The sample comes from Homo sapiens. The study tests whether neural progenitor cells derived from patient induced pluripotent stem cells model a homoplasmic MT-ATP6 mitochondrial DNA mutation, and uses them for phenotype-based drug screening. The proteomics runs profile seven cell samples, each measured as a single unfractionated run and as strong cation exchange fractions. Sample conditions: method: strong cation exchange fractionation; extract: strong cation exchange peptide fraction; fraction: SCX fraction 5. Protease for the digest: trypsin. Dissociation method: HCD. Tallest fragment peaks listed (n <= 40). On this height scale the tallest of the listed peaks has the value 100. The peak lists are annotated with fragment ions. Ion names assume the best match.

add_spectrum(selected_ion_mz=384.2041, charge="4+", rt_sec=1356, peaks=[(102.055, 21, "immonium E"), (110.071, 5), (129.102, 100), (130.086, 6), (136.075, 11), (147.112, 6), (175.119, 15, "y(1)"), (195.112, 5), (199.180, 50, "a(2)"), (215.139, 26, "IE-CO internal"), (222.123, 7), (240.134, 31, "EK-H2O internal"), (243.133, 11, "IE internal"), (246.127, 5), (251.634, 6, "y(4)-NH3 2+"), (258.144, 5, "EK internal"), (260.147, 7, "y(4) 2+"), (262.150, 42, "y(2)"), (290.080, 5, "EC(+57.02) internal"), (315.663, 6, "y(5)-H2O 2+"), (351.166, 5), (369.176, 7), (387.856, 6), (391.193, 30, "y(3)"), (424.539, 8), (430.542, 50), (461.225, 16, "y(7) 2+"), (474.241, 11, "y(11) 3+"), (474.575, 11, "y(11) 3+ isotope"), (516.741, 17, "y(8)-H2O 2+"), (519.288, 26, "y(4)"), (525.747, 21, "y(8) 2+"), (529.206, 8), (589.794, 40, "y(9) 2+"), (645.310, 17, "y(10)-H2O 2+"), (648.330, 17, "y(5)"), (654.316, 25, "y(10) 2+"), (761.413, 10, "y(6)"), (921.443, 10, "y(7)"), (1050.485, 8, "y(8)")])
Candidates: {"LIEKEC(+57.02)LEKESR": "near certain, 99%"}
Modifications: carbamidomethylation on C6
Molecular formula: C64H112N18O23S
Calculated monoisotopic mass: 1532.7868 Da
Protein match: SURP and G-patch domain-containing protein 2 (SUGP2, Q8IX01)
Taxon: Homo sapiens
Observed mass: 1532.787 Da
Order taken from the database: none